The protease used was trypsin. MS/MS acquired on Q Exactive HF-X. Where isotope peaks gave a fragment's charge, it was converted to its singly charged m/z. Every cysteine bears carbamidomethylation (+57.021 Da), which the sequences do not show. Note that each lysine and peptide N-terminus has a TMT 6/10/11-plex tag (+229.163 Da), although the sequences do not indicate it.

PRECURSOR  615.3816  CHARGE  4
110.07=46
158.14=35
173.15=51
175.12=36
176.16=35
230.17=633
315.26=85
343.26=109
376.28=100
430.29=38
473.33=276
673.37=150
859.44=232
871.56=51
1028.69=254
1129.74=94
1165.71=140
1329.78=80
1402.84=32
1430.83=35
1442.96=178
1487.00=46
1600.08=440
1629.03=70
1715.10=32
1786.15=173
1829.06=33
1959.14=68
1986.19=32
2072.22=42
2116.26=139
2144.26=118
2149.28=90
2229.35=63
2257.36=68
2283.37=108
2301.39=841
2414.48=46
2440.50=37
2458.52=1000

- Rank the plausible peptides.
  {"ISQDADLKTPTKPK": "confident, 99%"}

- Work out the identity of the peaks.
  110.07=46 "unknown"
158.14=35 "unknown"
173.15=51 "unknown"
175.12=36 "unknown"
176.16=35 "unknown"
230.17=633 "tag ion"
315.26=85 "a(1)+"
343.26=109 "b(1)+"
376.28=100 "y(1)+"
430.29=38 "b(2)+"
473.33=276 "y(2)+"
673.37=150 "b(4)+"
859.44=232 "b(6)+"
871.56=51 "unknown"
1028.69=254 "y(5)+"
1129.74=94 "y(6)+"
1165.71=140 "unknown"
1329.78=80 "b(8)+"
1402.84=32 "a(9)+"
1430.83=35 "b(9)+"
1442.96=178 "unknown"
1487.00=46 "y(7)+"
1600.08=440 "y(8)+"
1629.03=70 "unknown"
1715.10=32 "y(9)+"
1786.15=173 "y(10)+"
1829.06=33 "unknown"
1959.14=68 "unknown"
1986.19=32 "b(12)+"
2072.22=42 "unknown"
2116.26=139 "y(13)+"
2144.26=118 "unknown"
2149.28=90 "unknown"
2229.35=63 "unknown"
2257.36=68 "unknown"
2283.37=108 "unknown"
2301.39=841 "unknown"
2414.48=46 "unknown"
2440.50=37 "unknown"
2458.52=1000 "prec+"

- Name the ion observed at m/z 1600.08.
  m/z 1600.08, ion y(8)+, the last 8 residues (LKTPTKPK), charge 1+.

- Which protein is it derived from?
  Ankycorbin (RAI14, Q9P0K7), residues 241 to 254.